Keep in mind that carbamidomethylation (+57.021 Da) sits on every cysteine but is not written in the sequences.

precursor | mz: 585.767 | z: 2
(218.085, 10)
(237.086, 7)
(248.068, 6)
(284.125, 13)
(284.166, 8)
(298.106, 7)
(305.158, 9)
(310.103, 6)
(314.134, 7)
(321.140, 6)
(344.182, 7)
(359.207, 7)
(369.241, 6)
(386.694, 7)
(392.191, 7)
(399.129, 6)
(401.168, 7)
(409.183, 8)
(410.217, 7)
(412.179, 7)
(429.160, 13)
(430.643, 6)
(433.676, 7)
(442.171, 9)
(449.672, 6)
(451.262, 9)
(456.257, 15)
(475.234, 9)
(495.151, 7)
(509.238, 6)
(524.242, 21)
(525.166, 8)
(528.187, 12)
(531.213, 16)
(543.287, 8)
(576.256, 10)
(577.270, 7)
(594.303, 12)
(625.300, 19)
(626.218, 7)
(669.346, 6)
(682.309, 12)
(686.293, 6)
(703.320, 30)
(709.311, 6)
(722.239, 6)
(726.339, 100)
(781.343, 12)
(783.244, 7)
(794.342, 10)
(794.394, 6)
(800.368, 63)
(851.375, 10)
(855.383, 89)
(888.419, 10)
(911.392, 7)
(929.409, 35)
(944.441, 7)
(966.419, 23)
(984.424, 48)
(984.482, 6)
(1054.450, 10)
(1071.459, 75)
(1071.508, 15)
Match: VSEETTDSFR, probability 99%
Modifications: none; Backbone bonds with an ion: 6 of 9; Residues the ladder does not order: D7-R10
Peak labels: 305.16 (y2-NH3); 392.19 (y3-NH3); 524.24 (y4); 625.30 (y5); 709.31 (y6-NH3); 726.34 (y6); 855.38 (y7); 966.42 (y8-H2O); 984.42 (y8); 1071.46 (y9)
Likely also present: EIEPCSPPSR (2+, m/z 586.27): 456.26 (y4); 543.29 (y5); 703.32 (y6); 800.37 (y7); 929.41 (y8)

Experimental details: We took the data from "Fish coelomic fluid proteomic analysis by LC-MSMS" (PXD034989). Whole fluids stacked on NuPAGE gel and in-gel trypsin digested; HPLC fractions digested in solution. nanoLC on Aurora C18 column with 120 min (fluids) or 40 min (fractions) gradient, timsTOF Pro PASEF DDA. The peptides come from proteins digested with trypsin. Instrument = timsTOF Pro.